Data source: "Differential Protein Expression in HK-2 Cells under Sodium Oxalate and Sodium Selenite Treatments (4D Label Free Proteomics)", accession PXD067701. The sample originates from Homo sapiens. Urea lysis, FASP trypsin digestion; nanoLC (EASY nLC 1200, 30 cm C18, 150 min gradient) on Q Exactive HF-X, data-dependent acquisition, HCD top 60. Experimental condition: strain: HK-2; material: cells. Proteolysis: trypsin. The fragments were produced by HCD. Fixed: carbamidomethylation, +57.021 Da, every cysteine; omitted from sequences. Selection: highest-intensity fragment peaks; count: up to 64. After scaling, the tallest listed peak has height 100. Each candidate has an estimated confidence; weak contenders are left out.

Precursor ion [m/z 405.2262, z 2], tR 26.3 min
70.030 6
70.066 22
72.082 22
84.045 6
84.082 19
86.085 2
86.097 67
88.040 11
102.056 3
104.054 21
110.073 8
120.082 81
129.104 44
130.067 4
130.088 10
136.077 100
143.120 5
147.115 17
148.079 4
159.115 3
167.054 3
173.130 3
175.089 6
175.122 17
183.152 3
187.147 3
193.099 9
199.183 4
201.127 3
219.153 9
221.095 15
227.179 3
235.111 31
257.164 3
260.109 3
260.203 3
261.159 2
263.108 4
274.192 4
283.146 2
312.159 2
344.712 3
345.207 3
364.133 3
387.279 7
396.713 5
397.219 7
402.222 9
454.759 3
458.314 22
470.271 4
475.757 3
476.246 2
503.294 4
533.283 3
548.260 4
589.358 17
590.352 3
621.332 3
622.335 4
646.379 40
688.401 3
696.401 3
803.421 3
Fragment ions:
mz,ion
175.122,y1 +R
274.192,y2 +V
387.279,y3 +L
458.314,y4 +A
589.358,y5 +M
646.379,y6 +G
221.095,b2 +YG
257.164,y2-NH3
193.099,a2
396.713,prec-NH3 2+
260.109,internal-GMA
72.082,imm. V
86.097,imm. L/I
104.054,imm. M
136.077,imm. Y
Call: YGMALVR (confidence 0.99)
Mods: none; Calculated mass: 808.4265 Da; Mass error: +13.9 ppm; Bonds covered: 6 of 6; Species: Homo sapiens; Measured neutral mass: 808.438 Da; Residues whose order the peaks leave open: none